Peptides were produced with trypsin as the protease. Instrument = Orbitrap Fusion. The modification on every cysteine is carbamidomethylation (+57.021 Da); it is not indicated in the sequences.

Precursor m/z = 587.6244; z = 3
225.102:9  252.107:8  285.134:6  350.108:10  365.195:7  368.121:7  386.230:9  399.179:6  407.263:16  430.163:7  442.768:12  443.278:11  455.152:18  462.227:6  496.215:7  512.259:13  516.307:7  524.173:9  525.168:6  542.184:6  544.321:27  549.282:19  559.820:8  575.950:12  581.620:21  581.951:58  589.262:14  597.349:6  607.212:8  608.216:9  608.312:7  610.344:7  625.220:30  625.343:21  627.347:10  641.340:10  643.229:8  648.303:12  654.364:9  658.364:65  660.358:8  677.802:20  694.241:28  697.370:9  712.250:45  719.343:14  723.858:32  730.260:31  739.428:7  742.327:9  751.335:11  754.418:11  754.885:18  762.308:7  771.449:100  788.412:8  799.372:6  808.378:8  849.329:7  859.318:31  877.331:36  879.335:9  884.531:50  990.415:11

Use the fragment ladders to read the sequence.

With a charge of 3+, the precursor at m/z 587.6244 amounts to 1759.851 Da as a neutral molecule.

y series, read from the C-terminus, beginning at water plus a proton (19.018):
y? 407.263: +388.245 = a gap, not read here
y? 544.321: +137.058 = H
y? 658.364: +114.043 = N
y? 771.449: +113.085 = L/I
y? 884.531: +113.082 = L/I
Step from the final y ion to the whole peptide (MH+): 876.33 = a gap, not read here

b series, read from the N-terminus, beginning at a proton (1.007):
b? 368.121: +367.114 = a gap, not read here
b? 455.152: +87.031 = S
b? 542.184: +87.032 = S
b? 643.229: +101.045 = T
b? 730.260: +87.031 = S
b? 877.331: +147.071 = F
b? 990.415: +113.084 = L/I

So far the sequence reads [367.114 Da]SSTSFLLNH[388.245 Da], with masses in place of the unread parts. L stands for leucine or isoleucine, which have the same mass.

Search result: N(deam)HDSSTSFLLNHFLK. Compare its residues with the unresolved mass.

367.114 = N(deam)HD (calculated 367.113)
388.245 = FLK (calculated 388.247)
The whole peptide comes to 1759.853 Da, against 1759.851 measured.

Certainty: 99%
Identified fragments: [(407.263, "y3"), (544.321, "y4"), (658.364, "y5"), (771.449, "y6"), (386.230, "y6(2+)"), (884.531, "y7"), (442.768, "y7(2+)"), (516.307, "y8(2+)"), (559.820, "y9(2+)"), (610.344, "y10(2+)"), (697.370, "y12(2+)"), (754.885, "y13(2+)"), (549.282, "y14(3+)"), (368.121, "b3"), (455.152, "b4"), (542.184, "b5"), (643.229, "b6"), (730.260, "b7"), (877.331, "b8"), (990.415, "b9"), (677.802, "b12(2+)"), (751.335, "b13(2+)"), (641.340, "y5-NH3"), (754.418, "y6-NH3"), (350.108, "b3-H2O"), (524.173, "b5-H2O"), (625.220, "b6-H2O"), (712.250, "b7-H2O"), (859.318, "b8-H2O"), (430.163, "b8-H2O(2+)"), (742.327, "b13-H2O(2+)"), (799.372, "b14-NH3(2+)"), (849.329, "a8"), (581.620, "precursor-H2O(3+)"), (581.951, "precursor-NH3(3+)"), (252.107, "internal-NH"), (285.134, "internal-HF"), (365.195, "internal-LNH"), (399.179, "internal-NHF"), (512.259, "internal-LNHF")]